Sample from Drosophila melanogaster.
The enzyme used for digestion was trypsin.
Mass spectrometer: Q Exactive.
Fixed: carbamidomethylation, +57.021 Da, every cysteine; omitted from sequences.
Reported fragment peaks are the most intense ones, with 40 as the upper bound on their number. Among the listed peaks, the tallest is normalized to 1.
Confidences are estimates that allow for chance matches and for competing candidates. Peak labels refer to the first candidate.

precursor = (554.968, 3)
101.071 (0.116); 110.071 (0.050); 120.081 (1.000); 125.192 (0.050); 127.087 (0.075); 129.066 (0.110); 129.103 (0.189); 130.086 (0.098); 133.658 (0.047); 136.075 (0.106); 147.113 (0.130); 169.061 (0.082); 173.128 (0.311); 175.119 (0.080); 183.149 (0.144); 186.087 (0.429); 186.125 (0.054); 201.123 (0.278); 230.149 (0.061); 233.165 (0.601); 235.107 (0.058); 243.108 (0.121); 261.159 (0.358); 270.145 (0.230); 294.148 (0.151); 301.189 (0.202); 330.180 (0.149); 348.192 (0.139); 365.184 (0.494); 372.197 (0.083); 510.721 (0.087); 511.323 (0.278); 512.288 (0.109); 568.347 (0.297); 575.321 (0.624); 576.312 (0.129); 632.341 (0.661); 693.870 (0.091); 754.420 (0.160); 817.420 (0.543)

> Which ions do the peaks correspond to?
[(147.113, "y1"), (294.148, "y2"), (365.184, "y3"), (575.321, "y5"), (632.341, "y6"), (817.420, "y8"), (261.159, "b2"), (348.192, "b3"), (129.103, "y1-H2O"), (130.086, "y1-NH3"), (230.149, "y2-CH4SO"), (301.189, "y3-CH4SO"), (511.323, "y5-CH4SO"), (568.347, "y6-CH4SO"), (372.197, "y7-NH3++"), (330.180, "b3-H2O"), (233.165, "a2"), (173.128, "SL-CO internal"), (186.087, "GQ internal"), (201.123, "SL internal"), (235.107, "FS internal"), (243.108, "GQG internal"), (101.071, "imm(Q)"), (120.081, "imm(F)")]

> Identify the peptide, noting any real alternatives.
LFSLSLGQGQGPIAM(ox)K
Chance of being right: 0.99
Other contenders: none in contention

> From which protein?
Dynein axonemal heavy chain 7 (Dhc36C, A0A6H2EJG3), residues 3445 to 3460.

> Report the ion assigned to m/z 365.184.
m/z 365.184 is y3: the last 3 residues (AMK), charge 1+.

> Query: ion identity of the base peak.
Ion imm(F) is the peak at m/z 120.081: the immonium ion of phenylalanine.

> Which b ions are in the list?
b2 and b3.